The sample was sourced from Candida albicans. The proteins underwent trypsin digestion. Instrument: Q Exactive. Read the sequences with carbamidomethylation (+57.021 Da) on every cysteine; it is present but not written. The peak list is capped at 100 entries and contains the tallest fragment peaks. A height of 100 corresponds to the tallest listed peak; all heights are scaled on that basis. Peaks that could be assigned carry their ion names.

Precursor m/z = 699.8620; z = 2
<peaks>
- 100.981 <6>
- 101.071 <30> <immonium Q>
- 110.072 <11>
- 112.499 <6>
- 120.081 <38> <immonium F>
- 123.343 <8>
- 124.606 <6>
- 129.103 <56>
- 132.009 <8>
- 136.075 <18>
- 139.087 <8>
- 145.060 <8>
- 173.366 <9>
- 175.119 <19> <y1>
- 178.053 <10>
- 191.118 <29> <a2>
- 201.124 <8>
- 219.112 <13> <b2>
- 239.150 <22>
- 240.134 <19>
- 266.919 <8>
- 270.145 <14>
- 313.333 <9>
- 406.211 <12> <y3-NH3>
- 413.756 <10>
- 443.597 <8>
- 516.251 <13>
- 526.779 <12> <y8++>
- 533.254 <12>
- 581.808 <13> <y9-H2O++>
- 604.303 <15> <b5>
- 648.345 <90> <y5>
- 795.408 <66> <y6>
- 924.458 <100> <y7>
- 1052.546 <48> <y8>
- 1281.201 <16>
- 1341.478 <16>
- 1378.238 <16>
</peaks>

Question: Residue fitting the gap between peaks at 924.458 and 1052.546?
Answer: With a residue mass of 128.095, lysine (K) matches the gap of 128.088.

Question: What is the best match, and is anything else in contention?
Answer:
  AFQKEFPQFTR: confident, 99%

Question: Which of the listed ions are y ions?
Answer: y1, y5, y6, y7 and y8.